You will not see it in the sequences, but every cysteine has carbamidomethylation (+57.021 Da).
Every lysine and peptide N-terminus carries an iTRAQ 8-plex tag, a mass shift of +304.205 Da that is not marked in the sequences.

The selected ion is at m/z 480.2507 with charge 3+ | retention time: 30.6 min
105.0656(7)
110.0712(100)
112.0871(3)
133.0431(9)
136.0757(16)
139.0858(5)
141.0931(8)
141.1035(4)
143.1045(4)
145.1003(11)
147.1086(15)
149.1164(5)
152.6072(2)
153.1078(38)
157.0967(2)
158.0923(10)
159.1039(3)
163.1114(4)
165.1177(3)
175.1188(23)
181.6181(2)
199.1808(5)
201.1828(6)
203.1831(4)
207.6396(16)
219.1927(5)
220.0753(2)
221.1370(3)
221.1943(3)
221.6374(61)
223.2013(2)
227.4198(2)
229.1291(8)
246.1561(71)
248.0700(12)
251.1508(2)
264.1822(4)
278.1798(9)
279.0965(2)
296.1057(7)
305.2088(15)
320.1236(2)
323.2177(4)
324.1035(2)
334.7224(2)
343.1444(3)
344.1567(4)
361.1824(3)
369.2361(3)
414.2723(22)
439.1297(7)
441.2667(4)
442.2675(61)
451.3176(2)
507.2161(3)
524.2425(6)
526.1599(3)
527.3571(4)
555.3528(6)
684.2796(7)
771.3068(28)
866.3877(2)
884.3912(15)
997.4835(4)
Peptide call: HLLSCYDAR
Chance of being right: 0.99
Modified residues: only the fixed ones; Molecular formula: C55[13C]7H99N18[15N]O18S; Monoisotopic mass: 1437.7341 Da; Mass error: -2.7 ppm; Bond coverage: 8 of 8; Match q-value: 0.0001; Neutral mass: 1437.730 Da; Stretches of unproven order: none
Peaks accounted for: 175.12 [y1]; 246.16 [y2]; 361.18 [y3]; 524.24 [y4]; 684.28 [y5]; 771.31 [y6]; 884.39 [y7]; 997.48 [y8]; 442.27 [b1]; 221.64 [b1++]; 555.35 [b2]; 278.18 [b2++]; 334.72 [b3++]; 158.09 [y1-NH3]; 229.13 [y2-NH3]; 344.16 [y3-NH3]; 507.22 [y4-NH3]; 866.39 [y7-H2O]; 369.24 [b4-H2O++]; 414.27 [a1]; 527.36 [a2]; 220.08 [int(SC-CO)]; 248.07 [int(SC)]; 279.10 [int(YD)]; 439.13 [int(CYD)]; 526.16 [int(SCYD)]; 110.07 [H immonium]; 112.09 [R-NH3 immonium]; 133.04 [C(cam) immonium]; 136.08 [Y immonium]

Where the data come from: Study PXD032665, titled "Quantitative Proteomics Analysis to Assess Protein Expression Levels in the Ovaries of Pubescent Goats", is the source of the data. The sample derives from Capra hircus. Conditions of this sample: strain: Anhui white goat; material: ovary; itraq mix: prepubertal and pubertal ovaries. Cleavage enzyme: trypsin. These spectra were measured on Q Exactive HF.